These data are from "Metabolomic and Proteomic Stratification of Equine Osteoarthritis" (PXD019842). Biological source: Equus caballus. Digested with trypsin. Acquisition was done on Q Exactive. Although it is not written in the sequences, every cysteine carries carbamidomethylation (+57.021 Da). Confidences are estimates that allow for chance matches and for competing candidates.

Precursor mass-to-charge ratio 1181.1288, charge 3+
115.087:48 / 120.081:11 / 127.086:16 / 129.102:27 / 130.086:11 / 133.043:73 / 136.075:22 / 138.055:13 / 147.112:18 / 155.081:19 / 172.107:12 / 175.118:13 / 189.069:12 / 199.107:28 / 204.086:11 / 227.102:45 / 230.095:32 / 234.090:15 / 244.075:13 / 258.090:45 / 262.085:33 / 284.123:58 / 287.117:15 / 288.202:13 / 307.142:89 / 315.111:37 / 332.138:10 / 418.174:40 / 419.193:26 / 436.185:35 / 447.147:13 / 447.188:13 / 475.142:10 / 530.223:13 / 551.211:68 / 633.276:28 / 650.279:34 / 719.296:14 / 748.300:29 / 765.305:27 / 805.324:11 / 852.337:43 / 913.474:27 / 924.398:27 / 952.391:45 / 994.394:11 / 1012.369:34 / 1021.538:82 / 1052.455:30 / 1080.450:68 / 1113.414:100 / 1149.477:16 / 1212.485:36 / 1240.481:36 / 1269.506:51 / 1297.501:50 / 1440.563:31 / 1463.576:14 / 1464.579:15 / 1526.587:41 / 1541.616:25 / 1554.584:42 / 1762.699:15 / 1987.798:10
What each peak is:
m/z 147.112: y(1)+
m/z 307.142: y(2)+
m/z 436.185: y(3)+
m/z 551.211: y(4)+
m/z 650.279: y(5)+
m/z 765.305: y(6)+
m/z 852.337: y(7)+
m/z 1012.369: y(8)+
m/z 1113.414: y(9)+
m/z 1212.485: y(10)+
m/z 1269.506: y(11)+
m/z 1440.563: y(13)+
m/z 1541.616: y(14)+
m/z 1987.798: y(18)+
m/z 994.394: y(18)++
m/z 262.085: b(2)+
m/z 633.276: b(5)+
m/z 748.300: b(6)+
m/z 805.324: b(7)+
m/z 952.391: b(8)+
m/z 1080.450: b(9)+
m/z 1240.481: b(10)+
m/z 1297.501: b(11)+
m/z 1554.584: b(13)+
m/z 129.102: y(1)-H2O+
m/z 130.086: y(1)-NH3+
m/z 418.174: y(3)-H2O+
m/z 244.075: b(2)-H2O+
m/z 133.043: a(1)+
m/z 234.090: a(2)+
m/z 924.398: a(8)+
m/z 1052.455: a(9)+
m/z 1526.587: a(13)+
m/z 127.086: int GP-CO
m/z 155.081: int GP
m/z 199.107: int PE-CO
m/z 227.102: int PE
m/z 230.095: int PC-CO
m/z 258.090: int PC
m/z 284.123: int PEG
m/z 315.111: int CGP
m/z 447.188: int PEGY
m/z 475.142: int CGPC
m/z 120.081: Imm-F
m/z 136.075: Imm-Y
Best candidate: CTNTRDGFQCGPCPEGYTGNGVTCSDVDECK
Est. probability: 99%
Mods: only the fixed ones
Molecular formula: C139H213N43O56S5
Calculated monoisotopic mass: 3540.3745 Da
Error: -2.8 ppm
Intensity explained: 80%
Taxon: Equus caballus
Observed mass: 3540.365 Da
Residues whose order the peaks leave open: C1-T2, N3-R5, P12-C13, P14-Y17, G19-N20